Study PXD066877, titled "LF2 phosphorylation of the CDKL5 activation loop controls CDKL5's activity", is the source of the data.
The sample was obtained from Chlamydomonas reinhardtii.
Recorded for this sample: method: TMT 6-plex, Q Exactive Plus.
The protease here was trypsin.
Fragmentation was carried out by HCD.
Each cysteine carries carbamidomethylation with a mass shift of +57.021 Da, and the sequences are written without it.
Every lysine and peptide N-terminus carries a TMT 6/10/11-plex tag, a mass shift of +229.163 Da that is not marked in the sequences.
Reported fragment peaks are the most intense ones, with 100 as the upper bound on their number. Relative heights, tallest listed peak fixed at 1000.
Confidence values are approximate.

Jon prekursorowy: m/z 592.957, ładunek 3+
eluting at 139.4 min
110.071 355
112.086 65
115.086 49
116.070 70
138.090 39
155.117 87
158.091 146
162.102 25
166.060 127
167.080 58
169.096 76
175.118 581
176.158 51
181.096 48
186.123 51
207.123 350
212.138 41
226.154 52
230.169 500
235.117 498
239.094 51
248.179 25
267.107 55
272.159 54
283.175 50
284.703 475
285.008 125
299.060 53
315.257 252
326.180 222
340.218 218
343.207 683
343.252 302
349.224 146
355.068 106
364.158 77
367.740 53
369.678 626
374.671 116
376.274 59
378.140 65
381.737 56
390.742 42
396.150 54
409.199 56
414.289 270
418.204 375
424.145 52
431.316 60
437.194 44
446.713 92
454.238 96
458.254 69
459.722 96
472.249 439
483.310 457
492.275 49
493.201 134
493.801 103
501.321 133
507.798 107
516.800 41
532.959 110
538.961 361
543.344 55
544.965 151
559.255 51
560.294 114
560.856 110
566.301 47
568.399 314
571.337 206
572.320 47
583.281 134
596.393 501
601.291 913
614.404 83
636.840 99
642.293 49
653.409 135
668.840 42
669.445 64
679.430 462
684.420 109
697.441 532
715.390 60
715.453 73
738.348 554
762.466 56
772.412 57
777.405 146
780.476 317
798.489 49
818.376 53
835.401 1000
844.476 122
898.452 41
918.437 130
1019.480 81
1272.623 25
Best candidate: IASIT[Phospho]M[Oxidation]PHEEPAR
Reliability: 0.55
Alternatives: IAS[Phospho]ITM[Oxidation]PHEEPAR 0.45
The peaks do not settle the modification site.
Species: Chlamydomonas reinhardtii
Precursor neutral mass: 1775.849 Da
Peak annotations for the leading candidate:
175.118: y_1
343.207: y_3
472.249: y_4
601.291: y_5
738.348: y_6
369.678: y_6²⁺
835.401: y_7
418.204: y_7²⁺
343.252: b_1
414.289: b_2
501.321: b_3
614.404: b_4
158.091: y_1-NH3
326.180: y_3-NH3
454.238: y_4-H2O
583.281: y_5-H2O
818.376: y_7-NH3
409.199: y_7-H2O²⁺
918.437: y_8-CH4SO
483.310: b_3-H2O
596.393: b_4-H2O
697.441: b_5-H3PO4
777.405: b_5-H2O
844.476: b_6-H3PO4
668.840: b_10-H3PO4²⁺
315.257: a_1
560.294: p-H3PO4³⁺
169.096: int(PA)
207.123: int(PH-CO)
235.117: int(PH)
267.107: int(HE)
272.159: int(ASI)
364.158: int(PHE)
378.140: int(HEE-H2O)
396.150: int(HEE)
493.201: int(PHEE)
110.071: immonium H
112.086: immonium R-NH3
230.169: tag ion